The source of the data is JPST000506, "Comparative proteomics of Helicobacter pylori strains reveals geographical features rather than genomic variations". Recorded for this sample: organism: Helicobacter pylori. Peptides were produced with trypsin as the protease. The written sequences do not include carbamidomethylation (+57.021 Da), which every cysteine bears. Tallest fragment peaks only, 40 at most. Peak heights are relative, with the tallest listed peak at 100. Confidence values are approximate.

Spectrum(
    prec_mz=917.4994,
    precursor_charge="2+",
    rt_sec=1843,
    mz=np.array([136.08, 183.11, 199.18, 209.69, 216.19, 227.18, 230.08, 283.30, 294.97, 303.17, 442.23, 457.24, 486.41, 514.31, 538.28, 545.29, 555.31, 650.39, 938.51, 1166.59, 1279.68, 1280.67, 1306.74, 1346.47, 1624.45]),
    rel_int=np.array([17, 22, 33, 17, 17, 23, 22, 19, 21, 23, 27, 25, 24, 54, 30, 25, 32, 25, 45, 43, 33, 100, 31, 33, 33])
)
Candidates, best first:
1. LLDNVIDLNFYPNRK	90%
Theoretical neutral mass: 1832.9785 Da
Cleavages seen: 4 of 14
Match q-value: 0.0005
Protein's organism: Helicobacter pylori
Residues the ladder does not order: D3-V5, D7-Y11, P12-K15
Annotation: 514.31 = y4; 1166.59 = y9; 1279.68 = y10; 199.18 = a2; 555.31 = b5; 538.28 = b5-NH3; 442.23 = int. LDNV; 650.39 = b6-H2O; 227.18 = b2; 230.08 = int. DN; 136.08 = immonium Y